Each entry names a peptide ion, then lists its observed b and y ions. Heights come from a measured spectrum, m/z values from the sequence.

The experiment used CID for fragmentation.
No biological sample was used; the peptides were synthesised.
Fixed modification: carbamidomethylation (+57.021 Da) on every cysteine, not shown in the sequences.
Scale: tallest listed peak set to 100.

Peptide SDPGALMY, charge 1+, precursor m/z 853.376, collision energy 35
672.3021, 100 = b7
651.3171, 73 = y6
541.2617, 34 = b6
428.1776, 5 = b5
426.2057, 2 = y3

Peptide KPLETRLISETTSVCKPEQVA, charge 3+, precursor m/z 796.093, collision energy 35
1555.8690, 4 = b14
1268.7208, 4 = b11
1219.5988, 6 = y11
1167.6732, 6 = b10
1129.5885, 100 = y20²⁺
1118.5510, 13 = y10
1099.5779, 87 = b19²⁺
1081.0621, 30 = y19²⁺
1035.5486, 28 = b18²⁺
1024.5200, 21 = y18²⁺
1017.5034, 25 = y9
971.0273, 8 = b17²⁺
959.9988, 15 = y17²⁺
951.5986, 8 = b8
930.4713, 19 = y8
922.5009, 42 = b16²⁺
858.4535, 60 = b15²⁺
831.4029, 36 = y7
778.4381, 59 = b14²⁺
774.8823, 8 = y14²⁺
728.9039, 21 = b13²⁺
725.4304, 11 = b6
718.3403, 6 = y13²⁺
685.3879, 34 = b12²⁺
674.8243, 2 = y12²⁺
671.3723, 13 = y6
634.8641, 25 = b11²⁺
584.3402, 13 = b10²⁺
569.3293, 2 = b5
543.2773, 19 = y5
519.8190, 4 = b9²⁺
476.3029, 8 = b8²⁺
468.2816, 4 = b4
465.7393, 4 = y8²⁺
339.2391, 2 = b3

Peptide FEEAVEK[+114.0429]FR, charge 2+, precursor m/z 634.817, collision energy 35
1094.5153, 11 = b8
992.5160, 40 = y7
947.4469, 17 = b7
863.4734, 32 = y6
792.4363, 46 = y5
705.3090, 13 = b6
693.3679, 100 = y4
576.2664, 21 = b5
564.3253, 34 = y3
561.2829, 7 = y8²⁺
547.7613, 10 = b8²⁺
496.7616, 15 = y7²⁺
477.1980, 24 = b4
406.1609, 16 = b3
396.7218, 1 = y5²⁺
322.1874, 23 = y2
277.1183, 31 = b2

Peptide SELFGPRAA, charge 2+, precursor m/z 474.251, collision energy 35
787.4097, 5 = b7
731.4199, 60 = y7
618.3358, 100 = y6
534.2559, 16 = b5
471.2674, 4 = y5
430.7349, 9 = y8²⁺
429.7271, 27 = b8²⁺
414.2459, 41 = y4
394.2085, 3 = b7²⁺
366.2136, 32 = y7²⁺
330.1660, 79 = b3
317.1932, 5 = y3
309.6715, 2 = y6²⁺
217.0819, 68 = b2
161.0921, 1 = y2

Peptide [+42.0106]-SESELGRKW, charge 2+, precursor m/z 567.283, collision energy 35
1004.5160, 2 = y8
929.4687, 52 = b8
875.4734, 28 = y7
801.3737, 30 = b7
788.4413, 24 = y6
659.3987, 85 = y5
645.2726, 2 = b6
588.2512, 5 = b5
546.3147, 100 = y4
502.7616, 33 = y8²⁺
489.2932, 9 = y3
475.1671, 23 = b4
465.2380, 7 = b8²⁺
438.2403, 57 = y7²⁺
401.1905, 1 = b7²⁺
394.7243, 5 = y6²⁺
346.1245, 14 = b3
333.1921, 10 = y2
330.2030, 11 = y5²⁺
259.0925, 7 = b2
205.0972, 10 = y1

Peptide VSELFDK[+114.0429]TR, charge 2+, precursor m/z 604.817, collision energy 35
1109.5586, 3 = y8
1034.5153, 8 = b8
1022.5266, 10 = y7
933.4677, 11 = b7
893.4839, 32 = y6
780.3999, 100 = y5
691.3297, 10 = b6
633.3315, 69 = y4
576.3028, 41 = b5
555.2829, 49 = y8²⁺
518.3045, 29 = y3
517.7613, 2 = b8²⁺
511.7669, 27 = y7²⁺
467.2375, 2 = b7²⁺
447.2456, 6 = y6²⁺
429.2344, 22 = b4
390.7036, 3 = y5²⁺
317.1694, 3 = y4²⁺
316.1503, 15 = b3
276.1666, 19 = y2
187.1077, 4 = b2
175.1190, 2 = y1

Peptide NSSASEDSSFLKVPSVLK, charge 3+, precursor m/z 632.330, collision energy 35
890.9700, 10 = y17²⁺
847.4540, 100 = y16²⁺
818.3967, 2 = b16²⁺
803.9380, 67 = y15²⁺
770.5134, 3 = y7
768.4194, 59 = y14²⁺
725.3464, 15 = b14²⁺
660.3821, 10 = y12²⁺
642.4185, 2 = y6
602.8687, 9 = y11²⁺
576.2260, 2 = b6
559.3526, 24 = y10²⁺
543.3501, 4 = y5
515.8366, 2 = y9²⁺
360.1514, 1 = b4
289.1143, 1 = b3
272.1787, 1 = y5²⁺
202.0822, 6 = b2

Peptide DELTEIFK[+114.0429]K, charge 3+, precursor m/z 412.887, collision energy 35
778.4457, 5 = y5
701.3352, 3 = b6
649.4032, 8 = y4
588.2512, 6 = b5
561.3137, 12 = y8²⁺
536.3191, 21 = y3
496.7924, 100 = y7²⁺
459.2086, 2 = b4
440.2504, 30 = y6²⁺
389.2507, 9 = y2
358.1609, 7 = b3
325.2052, 8 = y4²⁺
268.6632, 8 = y3²⁺
245.0768, 34 = b2
147.1128, 1 = y1